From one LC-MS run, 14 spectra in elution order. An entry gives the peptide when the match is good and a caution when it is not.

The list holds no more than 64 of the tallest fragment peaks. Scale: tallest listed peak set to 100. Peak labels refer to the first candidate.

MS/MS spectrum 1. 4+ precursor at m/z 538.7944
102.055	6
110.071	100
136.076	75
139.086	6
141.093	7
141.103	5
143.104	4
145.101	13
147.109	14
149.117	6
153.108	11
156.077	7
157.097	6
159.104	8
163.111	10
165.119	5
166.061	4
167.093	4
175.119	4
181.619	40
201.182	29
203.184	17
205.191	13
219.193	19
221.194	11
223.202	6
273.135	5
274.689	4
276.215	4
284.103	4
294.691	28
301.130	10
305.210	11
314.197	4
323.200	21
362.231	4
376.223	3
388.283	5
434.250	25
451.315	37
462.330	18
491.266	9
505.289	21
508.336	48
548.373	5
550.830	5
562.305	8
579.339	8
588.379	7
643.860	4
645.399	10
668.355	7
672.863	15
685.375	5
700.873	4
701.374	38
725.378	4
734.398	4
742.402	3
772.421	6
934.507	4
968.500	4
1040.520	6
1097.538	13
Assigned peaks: 451.315 [y(1)], 588.379 [y(2)], 294.691 [y(2)++], 376.223 [y(3)++], 434.250 [b(1)], 505.289 [b(2)], 668.355 [b(3)], 550.830 [b(4)++], 643.860 [b(5)++], 701.374 [b(6)++], 734.398 [y(6)-NH3++], 273.135 [internal YH-CO], 301.130 [internal YH], 102.055 [immonium E], 110.071 [immonium H], 136.076 [immonium Y], 305.210 [tag ion]
Best hit: [iTRAQ8plex]-EAYK[iTRAQ8plex]E[Carbamidomethyl]DYHK[iTRAQ8plex]
Assignment confidence: 30%
Lower-ranked matches: [iTRAQ8plex]-EAYK[iTRAQ8plex]ED[Carbamidomethyl]YHK[iTRAQ8plex] [5%]; anything else [65%]
Too few site-determining ions to place the modification firmly.

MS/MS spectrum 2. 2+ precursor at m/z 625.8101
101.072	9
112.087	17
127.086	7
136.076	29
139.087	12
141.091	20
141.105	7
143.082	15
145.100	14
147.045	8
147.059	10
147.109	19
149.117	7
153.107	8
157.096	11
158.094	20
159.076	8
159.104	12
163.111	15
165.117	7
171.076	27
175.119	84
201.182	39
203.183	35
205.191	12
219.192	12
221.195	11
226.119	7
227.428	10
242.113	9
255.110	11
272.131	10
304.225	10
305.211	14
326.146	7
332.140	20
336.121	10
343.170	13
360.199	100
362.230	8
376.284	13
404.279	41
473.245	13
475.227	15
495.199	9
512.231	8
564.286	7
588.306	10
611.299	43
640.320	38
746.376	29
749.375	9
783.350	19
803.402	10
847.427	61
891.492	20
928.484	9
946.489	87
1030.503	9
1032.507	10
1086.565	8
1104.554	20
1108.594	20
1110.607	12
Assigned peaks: 175.119 [y(1)], 512.231 [y(3)], 611.299 [y(4)], 783.350 [y(6)], 640.320 [b(3)], 158.094 [y(1)-NH3], 332.140 [y(2)-NH3], 495.199 [y(3)-NH3], 112.087 [immonium R-NH3], 136.076 [immonium Y], 305.211 [tag ion]
Best hit: [iTRAQ8plex]-YGDVYC[Propionamide]R
Assignment confidence: 60%
Lower-ranked matches: anything else [40%]

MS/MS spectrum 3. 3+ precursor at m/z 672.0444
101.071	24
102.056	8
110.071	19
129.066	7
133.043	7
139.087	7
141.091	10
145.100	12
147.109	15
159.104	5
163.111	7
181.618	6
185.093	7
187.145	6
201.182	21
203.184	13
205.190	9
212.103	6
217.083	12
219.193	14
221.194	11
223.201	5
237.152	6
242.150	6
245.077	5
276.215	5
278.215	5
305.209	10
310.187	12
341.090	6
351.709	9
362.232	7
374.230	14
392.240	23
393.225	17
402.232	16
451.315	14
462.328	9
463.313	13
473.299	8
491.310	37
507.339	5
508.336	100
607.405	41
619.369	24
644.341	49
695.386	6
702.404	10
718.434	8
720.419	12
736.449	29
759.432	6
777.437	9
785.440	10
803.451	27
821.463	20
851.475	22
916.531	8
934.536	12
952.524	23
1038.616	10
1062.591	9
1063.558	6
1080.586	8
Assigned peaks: -
Best hit: no peptide assigned

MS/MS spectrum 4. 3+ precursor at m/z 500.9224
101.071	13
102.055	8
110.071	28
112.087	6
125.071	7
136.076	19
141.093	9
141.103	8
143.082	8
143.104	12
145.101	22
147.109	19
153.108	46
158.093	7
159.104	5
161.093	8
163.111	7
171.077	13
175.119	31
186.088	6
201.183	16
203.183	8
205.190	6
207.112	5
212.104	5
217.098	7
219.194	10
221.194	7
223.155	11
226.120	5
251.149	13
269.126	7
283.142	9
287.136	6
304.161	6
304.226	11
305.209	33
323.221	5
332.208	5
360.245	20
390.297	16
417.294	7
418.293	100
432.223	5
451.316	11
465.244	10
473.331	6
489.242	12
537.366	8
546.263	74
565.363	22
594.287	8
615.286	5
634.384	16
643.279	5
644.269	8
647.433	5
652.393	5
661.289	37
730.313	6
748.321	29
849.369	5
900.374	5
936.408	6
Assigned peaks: 175.119 [y(1)], 304.161 [y(2)], 432.223 [y(3)], 489.242 [y(4)], 546.263 [y(5)], 661.289 [y(6)], 748.321 [y(7)], 849.369 [y(8)], 936.408 [y(9)], 418.293 [b(1)], 565.363 [b(2)], 652.393 [b(3)], 158.093 [y(1)-NH3], 287.136 [y(2)-NH3], 643.279 [y(6)-H2O], 644.269 [y(6)-NH3], 730.313 [y(7)-H2O], 634.384 [b(3)-H2O], 390.297 [a(1)], 537.366 [a(2)], 186.088 [internal GQ], 101.071 [immonium Q], 102.055 [immonium E], 112.087 [immonium R-NH3]
Best hit: [iTRAQ8plex]-IFSTSN[Deamidated]GGQER
Assignment confidence: 99%
Protein match: Amine oxidase (MAOB, A0A452FZL6)

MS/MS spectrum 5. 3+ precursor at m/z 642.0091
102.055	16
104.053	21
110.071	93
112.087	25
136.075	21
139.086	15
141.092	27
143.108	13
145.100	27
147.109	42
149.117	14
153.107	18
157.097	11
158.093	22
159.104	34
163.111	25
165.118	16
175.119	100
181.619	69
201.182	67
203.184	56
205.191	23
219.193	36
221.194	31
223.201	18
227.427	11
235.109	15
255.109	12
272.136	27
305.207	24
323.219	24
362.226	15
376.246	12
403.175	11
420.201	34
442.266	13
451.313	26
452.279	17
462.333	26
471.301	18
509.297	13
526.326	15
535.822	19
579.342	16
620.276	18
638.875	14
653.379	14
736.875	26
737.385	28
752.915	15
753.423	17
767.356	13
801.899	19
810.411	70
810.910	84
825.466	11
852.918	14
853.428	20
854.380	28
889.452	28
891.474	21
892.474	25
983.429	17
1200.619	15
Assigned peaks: 175.119 [y(1)], 420.201 [y(3)], 620.276 [y(5)], 767.356 [y(6)], 854.380 [y(7)], 736.875 [y(9)++], 452.279 [b(1)], 535.822 [b(3)++], 579.342 [b(4)++], 752.915 [b(7)++], 158.093 [y(1)-NH3], 272.136 [y(2)-NH3], 403.175 [y(3)-NH3], 102.055 [immonium E], 104.053 [immonium M], 112.087 [immonium R-NH3], 753.423 [b(7)++ isotope]
Best hit: [iTRAQ8plex]-FK[iTRAQ8plex]E[Carbamidomethyl]SFAEMNR
Assignment confidence: 70%
Lower-ranked matches: anything else [30%]

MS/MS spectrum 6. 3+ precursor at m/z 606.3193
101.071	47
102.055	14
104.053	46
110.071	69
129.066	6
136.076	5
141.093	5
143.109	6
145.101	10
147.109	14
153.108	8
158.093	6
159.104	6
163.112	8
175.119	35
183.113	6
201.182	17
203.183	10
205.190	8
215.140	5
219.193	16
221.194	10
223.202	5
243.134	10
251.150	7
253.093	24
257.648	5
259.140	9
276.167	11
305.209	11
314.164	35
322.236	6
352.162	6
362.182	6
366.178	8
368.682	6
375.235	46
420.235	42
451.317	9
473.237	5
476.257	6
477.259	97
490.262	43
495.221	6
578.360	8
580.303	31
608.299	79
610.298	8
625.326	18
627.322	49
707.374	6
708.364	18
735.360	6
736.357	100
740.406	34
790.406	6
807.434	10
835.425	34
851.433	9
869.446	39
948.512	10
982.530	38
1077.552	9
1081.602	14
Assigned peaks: 175.119 [y(1)], 276.167 [y(2)], 375.235 [y(3)], 490.262 [y(4)], 627.322 [y(5)], 314.164 [y(5)++], 740.406 [y(6)], 869.446 [y(7)], 982.530 [y(8)], 1081.602 [y(9)], 420.235 [b(1)], 477.259 [b(2)], 608.299 [b(3)], 736.357 [b(4)], 835.425 [b(5)], 948.512 [b(6)], 1077.552 [b(7)], 158.093 [y(1)-NH3], 259.140 [y(2)-NH3], 473.237 [y(4)-NH3], 610.298 [y(5)-NH3], 851.433 [y(7)-H2O], 580.303 [a(3)], 708.364 [a(4)], 807.434 [a(5)], 215.140 [internal LE-CO], 243.134 [internal LE], 251.150 [internal IH], 253.093 [internal HD], 352.162 [internal HDV], 366.178 [internal IHD], 495.221 [internal EIHD], 101.071 [immonium Q], 102.055 [immonium E], 104.053 [immonium M], 110.071 [immonium H]
Best hit: [iTRAQ8plex]-N[Deamidated]GMQVLEIHDVTR
Assignment confidence: 99%
Protein match: Myosin light chain kinase, smooth muscle (MYLK, A0A452ET89)

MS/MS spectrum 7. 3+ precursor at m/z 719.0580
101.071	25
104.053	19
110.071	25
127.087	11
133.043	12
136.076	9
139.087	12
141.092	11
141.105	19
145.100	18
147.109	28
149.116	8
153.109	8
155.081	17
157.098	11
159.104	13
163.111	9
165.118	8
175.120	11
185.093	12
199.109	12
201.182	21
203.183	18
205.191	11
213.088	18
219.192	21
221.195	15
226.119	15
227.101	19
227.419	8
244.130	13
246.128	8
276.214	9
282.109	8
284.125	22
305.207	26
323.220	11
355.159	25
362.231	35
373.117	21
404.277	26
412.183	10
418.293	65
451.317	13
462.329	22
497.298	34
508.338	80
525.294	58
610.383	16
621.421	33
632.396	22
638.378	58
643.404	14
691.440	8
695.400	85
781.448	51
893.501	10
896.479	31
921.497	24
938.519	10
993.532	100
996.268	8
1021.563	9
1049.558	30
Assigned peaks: -
Best hit: unassigned

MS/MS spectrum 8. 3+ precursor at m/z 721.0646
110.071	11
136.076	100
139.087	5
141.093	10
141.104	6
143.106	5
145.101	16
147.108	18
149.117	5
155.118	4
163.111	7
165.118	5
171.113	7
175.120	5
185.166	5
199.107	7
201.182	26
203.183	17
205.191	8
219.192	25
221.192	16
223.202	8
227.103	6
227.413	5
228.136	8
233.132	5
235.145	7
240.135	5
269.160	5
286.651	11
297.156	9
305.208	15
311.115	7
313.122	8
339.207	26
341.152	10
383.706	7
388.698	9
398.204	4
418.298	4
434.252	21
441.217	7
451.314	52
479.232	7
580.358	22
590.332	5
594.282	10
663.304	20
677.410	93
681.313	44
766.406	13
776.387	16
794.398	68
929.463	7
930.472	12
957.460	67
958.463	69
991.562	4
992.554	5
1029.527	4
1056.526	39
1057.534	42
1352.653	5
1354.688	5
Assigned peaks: 451.314 [y(1)], 580.358 [y(2)], 677.410 [y(3)], 339.207 [y(3)++], 991.562 [y(7)], 434.252 [b(1)], 594.282 [b(2)], 681.313 [b(3)], 794.398 [b(4)], 957.460 [b(5)], 1056.526 [b(6)], 663.304 [b(3)-H2O], 776.387 [b(4)-H2O], 766.406 [a(4)], 929.463 [a(5)], 171.113 [internal IG], 199.107 [internal PE-CO], 227.103 [internal PE], 136.076 [immonium Y], 305.208 [tag ion], 930.472 [a(5) isotope], 958.463 [b(5) isotope], 1057.534 [b(6) isotope]
Best hit: [iTRAQ8plex]-EC[Carbamidomethyl]SIYVIGGSIPEK[iTRAQ8plex] via the M+1 peak
Assignment confidence: 99%
Protein match: Omega-amidase NIT2 (NIT2, A0A8C2N790)

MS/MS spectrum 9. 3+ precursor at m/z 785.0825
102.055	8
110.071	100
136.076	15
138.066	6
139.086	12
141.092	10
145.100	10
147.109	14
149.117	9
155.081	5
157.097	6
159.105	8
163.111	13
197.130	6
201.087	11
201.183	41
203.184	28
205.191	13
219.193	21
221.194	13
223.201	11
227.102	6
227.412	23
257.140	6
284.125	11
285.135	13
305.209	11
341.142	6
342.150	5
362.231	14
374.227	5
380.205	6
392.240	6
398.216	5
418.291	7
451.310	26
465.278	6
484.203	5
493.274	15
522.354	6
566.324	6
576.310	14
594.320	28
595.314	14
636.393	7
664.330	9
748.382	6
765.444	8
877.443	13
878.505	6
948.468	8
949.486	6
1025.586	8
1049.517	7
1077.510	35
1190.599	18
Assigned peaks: 451.310 [y(1)], 522.354 [y(2)], 636.393 [y(3)], 765.444 [y(4)], 878.505 [y(5)], 1025.586 [y(6)], 362.231 [b(1)], 493.274 [b(2)], 594.320 [b(3)], 748.382 [b(5)], 877.443 [b(6)], 948.468 [b(7)], 1077.510 [b(8)], 1190.599 [b(9)], 664.330 [b(10)++], 576.310 [b(3)-H2O], 465.278 [a(2)], 566.324 [a(3)], 1049.517 [a(8)], 155.081 [internal PG], 201.087 [internal EA], 257.140 [internal HF-CO], 284.125 [internal PGE], 285.135 [internal HF], 398.216 [internal IHF], 484.203 [internal PGEAE], 102.055 [immonium E], 110.071 [immonium H], 305.209 [tag ion]
Best hit: [iTRAQ8plex]-GMTPGEAEIHFLENAK[iTRAQ8plex] via the M+1 peak
Assignment confidence: 99%

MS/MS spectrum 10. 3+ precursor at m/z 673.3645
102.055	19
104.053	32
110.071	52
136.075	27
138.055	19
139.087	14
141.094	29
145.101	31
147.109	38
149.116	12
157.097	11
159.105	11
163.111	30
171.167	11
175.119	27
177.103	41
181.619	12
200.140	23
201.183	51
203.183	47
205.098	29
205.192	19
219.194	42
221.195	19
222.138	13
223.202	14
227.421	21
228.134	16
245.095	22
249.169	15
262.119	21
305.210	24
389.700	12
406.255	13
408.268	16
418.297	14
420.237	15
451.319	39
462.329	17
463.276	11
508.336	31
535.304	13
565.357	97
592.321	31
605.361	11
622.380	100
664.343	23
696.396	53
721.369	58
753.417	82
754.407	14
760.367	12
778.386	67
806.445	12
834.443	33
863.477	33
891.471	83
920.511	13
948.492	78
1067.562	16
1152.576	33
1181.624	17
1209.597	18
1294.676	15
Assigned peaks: 451.319 [y(1)], 508.336 [y(2)], 565.357 [y(3)], 696.396 [y(4)], 406.255 [b(1)], 592.321 [b(2)], 721.369 [b(3)], 778.386 [b(4)], 891.471 [b(5)], 948.492 [b(6)], 1209.597 [b(8)], 760.367 [b(4)-H2O], 863.477 [a(5)], 228.134 [internal GLG], 102.055 [immonium E], 104.053 [immonium M], 305.210 [tag ion]
Best hit: [iTRAQ8plex]-TE[Carbamidomethyl]EGLGFNIMGGK[iTRAQ8plex]
Assignment confidence: 50%
Lower-ranked matches: [iTRAQ8plex]-TEE[Carbamidomethyl]GLGFNIMGGK[iTRAQ8plex] [20%]; anything else [30%]
Too few site-determining ions to place the modification firmly.

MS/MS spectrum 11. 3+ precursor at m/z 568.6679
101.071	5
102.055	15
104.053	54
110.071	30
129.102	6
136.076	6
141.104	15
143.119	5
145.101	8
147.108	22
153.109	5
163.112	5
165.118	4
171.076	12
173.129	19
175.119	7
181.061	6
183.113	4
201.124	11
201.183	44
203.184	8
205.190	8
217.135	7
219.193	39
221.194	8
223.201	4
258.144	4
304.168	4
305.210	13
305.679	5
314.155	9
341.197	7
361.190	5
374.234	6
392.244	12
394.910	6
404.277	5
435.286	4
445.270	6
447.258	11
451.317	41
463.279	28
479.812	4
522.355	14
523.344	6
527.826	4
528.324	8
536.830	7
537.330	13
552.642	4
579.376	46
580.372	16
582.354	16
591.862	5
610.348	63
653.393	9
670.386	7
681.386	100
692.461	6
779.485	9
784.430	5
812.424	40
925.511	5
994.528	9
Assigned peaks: 451.317 [y(1)], 522.355 [y(2)], 579.376 [y(3)], 692.461 [y(4)], 779.485 [y(5)], 392.244 [b(1)], 463.279 [b(2)], 610.348 [b(3)], 681.386 [b(4)], 812.424 [b(5)], 925.511 [b(6)], 445.270 [b(2)-H2O], 994.528 [b(7)-H2O], 435.286 [a(2)], 582.354 [a(3)], 653.393 [a(4)], 784.430 [a(5)], 173.129 [internal LS-CO], 183.113 [internal LS-H2O], 201.124 [internal LS], 258.144 [internal SLG], 104.053 [immonium M], 305.210 [tag ion]
Best hit: [iTRAQ8plex]-SAFAMLSLGAK[iTRAQ8plex]
Assignment confidence: 99%

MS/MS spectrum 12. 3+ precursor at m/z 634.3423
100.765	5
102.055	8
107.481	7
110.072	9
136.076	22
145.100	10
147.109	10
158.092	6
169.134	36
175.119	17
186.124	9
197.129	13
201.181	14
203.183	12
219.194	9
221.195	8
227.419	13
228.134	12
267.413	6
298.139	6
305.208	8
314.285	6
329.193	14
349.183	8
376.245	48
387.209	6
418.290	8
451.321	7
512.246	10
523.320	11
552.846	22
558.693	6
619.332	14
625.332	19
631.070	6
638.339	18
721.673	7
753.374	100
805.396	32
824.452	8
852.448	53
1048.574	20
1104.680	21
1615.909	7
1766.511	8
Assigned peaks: 175.119 [y(1)], 349.183 [y(3)], 512.246 [y(4)], 625.332 [y(5)], 376.245 [b(1)], 523.320 [b(2)], 638.339 [b(3)], 753.374 [b(4)], 852.448 [b(5)], 1048.574 [b(7)], 158.092 [y(1)-NH3], 824.452 [a(5)], 169.134 [internal VP-CO], 197.129 [internal VP], 228.134 [internal VQ], 136.076 [immonium Y]
Best hit: [iTRAQ8plex]-AFDDVPVVQIYSSR via the M+1 peak
Assignment confidence: 98%

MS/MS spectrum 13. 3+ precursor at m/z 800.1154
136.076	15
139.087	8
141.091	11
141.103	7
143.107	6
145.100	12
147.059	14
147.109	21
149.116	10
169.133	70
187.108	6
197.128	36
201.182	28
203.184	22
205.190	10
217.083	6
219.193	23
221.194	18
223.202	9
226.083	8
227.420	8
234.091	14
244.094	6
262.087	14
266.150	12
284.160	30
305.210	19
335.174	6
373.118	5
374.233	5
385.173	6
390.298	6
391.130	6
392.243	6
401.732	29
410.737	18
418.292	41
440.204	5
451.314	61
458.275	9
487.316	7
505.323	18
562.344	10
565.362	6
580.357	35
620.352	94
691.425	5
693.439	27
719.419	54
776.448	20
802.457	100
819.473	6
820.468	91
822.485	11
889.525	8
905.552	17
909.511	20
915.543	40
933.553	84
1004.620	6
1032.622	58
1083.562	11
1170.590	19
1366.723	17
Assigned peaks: 451.314 [y(1)], 580.357 [y(2)], 693.439 [y(3)], 822.485 [y(4)], 909.511 [y(5)], 1083.562 [y(6)], 1170.590 [y(7)], 1366.723 [y(9)], 418.292 [b(1)], 505.323 [b(2)], 620.352 [b(3)], 719.419 [b(4)], 820.468 [b(5)], 933.553 [b(6)], 1032.622 [b(7)], 562.344 [y(2)-H2O], 487.316 [b(2)-H2O], 802.457 [b(5)-H2O], 915.543 [b(6)-H2O], 390.298 [a(1)], 691.425 [a(4)], 905.552 [a(6)], 1004.620 [a(7)], 169.133 [internal VP-CO], 187.108 [internal VS], 197.128 [internal VP], 217.083 [internal SE], 266.150 [internal PVS-H2O], 284.160 [internal PVS], 305.210 [tag ion]
Best hit: [iTRAQ8plex]-LSDVTLVPVSC[Propionamide]SELEK[iTRAQ8plex]
Assignment confidence: 90%

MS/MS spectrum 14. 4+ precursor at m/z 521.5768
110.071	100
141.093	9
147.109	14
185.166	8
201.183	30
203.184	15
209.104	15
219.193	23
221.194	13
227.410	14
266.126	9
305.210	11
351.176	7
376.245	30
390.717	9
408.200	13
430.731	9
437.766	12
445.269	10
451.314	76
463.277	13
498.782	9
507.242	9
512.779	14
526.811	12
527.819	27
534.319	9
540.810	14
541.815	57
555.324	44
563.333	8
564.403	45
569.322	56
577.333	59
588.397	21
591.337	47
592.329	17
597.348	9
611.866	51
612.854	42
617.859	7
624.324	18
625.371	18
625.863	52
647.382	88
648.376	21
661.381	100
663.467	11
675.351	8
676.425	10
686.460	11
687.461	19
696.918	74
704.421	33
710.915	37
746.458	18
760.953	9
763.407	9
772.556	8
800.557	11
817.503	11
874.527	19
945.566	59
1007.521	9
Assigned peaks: 451.314 [y(1)], 564.403 [y(2)], 663.467 [y(3)], 624.324 [b(2)], 390.717 [b(3)++], 512.779 [b(5)++], 569.322 [b(6)++], 625.863 [b(7)++], 661.381 [b(8)++], 710.915 [b(9)++], 763.407 [b(3)-NH3], 430.731 [b(4)-NH3++], 1007.521 [b(5)-NH3], 305.210 [tag ion]
Best hit: [iTRAQ8plex]-FD[Carbamidomethyl]RPFLIAVVLK[iTRAQ8plex]
Assignment confidence: 75%
Lower-ranked matches: anything else [25%]

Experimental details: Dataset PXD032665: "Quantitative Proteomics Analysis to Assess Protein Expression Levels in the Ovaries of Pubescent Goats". The sample was obtained from Capra hircus. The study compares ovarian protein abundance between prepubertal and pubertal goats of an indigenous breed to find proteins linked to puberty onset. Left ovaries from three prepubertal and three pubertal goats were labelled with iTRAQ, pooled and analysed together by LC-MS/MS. The sample: strain: Anhui white goat; material: ovary; itraq mix: prepubertal and pubertal ovaries. Proteins were subjected to digestion with trypsin. Run on Q Exactive HF.